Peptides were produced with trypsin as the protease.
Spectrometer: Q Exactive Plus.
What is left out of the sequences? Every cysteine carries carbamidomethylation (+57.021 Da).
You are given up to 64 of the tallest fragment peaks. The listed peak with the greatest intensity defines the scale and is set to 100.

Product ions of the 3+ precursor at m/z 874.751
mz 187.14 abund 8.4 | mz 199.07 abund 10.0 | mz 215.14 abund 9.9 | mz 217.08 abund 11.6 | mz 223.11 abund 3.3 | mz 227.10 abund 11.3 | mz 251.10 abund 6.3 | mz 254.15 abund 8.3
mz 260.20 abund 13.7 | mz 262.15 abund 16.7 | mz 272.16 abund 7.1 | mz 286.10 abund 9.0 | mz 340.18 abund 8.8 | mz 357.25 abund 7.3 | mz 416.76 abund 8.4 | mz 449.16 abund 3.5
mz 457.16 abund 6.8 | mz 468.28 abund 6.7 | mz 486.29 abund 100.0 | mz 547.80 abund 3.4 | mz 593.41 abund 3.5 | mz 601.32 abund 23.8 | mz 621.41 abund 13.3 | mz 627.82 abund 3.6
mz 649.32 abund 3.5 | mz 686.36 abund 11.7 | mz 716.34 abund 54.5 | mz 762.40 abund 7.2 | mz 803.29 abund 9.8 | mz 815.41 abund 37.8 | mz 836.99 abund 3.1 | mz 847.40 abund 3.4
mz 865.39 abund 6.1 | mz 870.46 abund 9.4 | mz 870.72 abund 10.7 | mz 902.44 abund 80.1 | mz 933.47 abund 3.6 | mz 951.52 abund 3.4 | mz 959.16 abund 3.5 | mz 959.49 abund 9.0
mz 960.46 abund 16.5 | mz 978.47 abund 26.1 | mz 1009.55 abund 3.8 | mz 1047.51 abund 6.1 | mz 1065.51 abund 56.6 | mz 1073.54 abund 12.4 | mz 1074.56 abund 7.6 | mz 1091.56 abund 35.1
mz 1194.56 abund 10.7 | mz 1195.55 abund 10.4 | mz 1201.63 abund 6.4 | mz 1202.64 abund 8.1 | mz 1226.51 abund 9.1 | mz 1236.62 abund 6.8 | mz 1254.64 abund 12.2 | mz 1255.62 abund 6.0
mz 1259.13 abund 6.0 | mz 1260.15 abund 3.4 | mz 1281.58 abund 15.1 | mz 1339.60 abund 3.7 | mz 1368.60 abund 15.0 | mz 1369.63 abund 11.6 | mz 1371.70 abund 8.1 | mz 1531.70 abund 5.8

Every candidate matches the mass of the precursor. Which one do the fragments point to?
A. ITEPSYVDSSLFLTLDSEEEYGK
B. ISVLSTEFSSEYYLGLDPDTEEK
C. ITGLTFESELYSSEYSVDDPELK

(C)

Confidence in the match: confident, 99%
Assignments: 486.29 is b5; 902.44 is y8; 1065.51 is y9; 716.34 is y6; 815.41 is y7; 1091.56 is b10; 978.47 is b9; 601.32 is y5; 960.46 is b9-H2O; 1281.58 is y11; 1368.60 is y12; 260.20 is y2; 1073.54 is b10-H2O; 1254.64 is b11; 217.08 is int. ES; 227.10 is int. PE; 1194.56 is y10; 1195.55 is y21-H2O++; 199.07 is int. ES-H2O; 215.14 is b2; 340.18 is int. PEL; 187.14 is a2; 254.15 is b3-H2O; 762.40 is b7; 272.16 is b3; 457.16 is int. DDPE; 1236.62 is b11-H2O; 468.28 is b5-H2O; 251.10 is int. YS; 223.11 is int. YS-CO